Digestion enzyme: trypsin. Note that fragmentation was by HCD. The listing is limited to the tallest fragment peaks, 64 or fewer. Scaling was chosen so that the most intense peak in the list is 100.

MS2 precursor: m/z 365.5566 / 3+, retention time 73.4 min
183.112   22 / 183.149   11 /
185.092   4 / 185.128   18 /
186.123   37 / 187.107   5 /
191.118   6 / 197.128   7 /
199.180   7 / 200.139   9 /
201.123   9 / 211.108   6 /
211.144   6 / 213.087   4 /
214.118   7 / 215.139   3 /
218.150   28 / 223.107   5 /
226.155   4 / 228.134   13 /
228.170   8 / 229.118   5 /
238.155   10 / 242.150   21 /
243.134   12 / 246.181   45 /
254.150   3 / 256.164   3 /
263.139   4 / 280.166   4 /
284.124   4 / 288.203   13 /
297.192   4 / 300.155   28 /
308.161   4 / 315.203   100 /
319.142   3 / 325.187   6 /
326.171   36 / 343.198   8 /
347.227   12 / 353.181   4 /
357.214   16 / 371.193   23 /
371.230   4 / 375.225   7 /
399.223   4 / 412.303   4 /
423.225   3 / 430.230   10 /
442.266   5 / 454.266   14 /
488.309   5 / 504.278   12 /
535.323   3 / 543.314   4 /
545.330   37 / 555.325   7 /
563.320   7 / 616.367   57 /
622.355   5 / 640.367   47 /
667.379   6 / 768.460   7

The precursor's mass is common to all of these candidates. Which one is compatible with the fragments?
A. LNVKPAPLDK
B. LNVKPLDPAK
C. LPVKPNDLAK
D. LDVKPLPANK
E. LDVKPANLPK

Option B, LNVKPLDPAK.

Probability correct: 99%
Ion assignments: 200.139 -> a2; 201.123 -> y2-17; 211.108 -> b2-17; 218.150 -> y2; 228.134 -> b2; 284.124 -> DPA internal; 297.192 -> y3-18; 315.203 -> y3; 326.171 -> PLD internal; 423.225 -> PLDP internal; 430.230 -> y4; 454.266 -> KPLD internal; 535.323 -> b5-17; 543.314 -> y5; 622.355 -> y6-18; 640.367 -> y6; 768.460 -> y7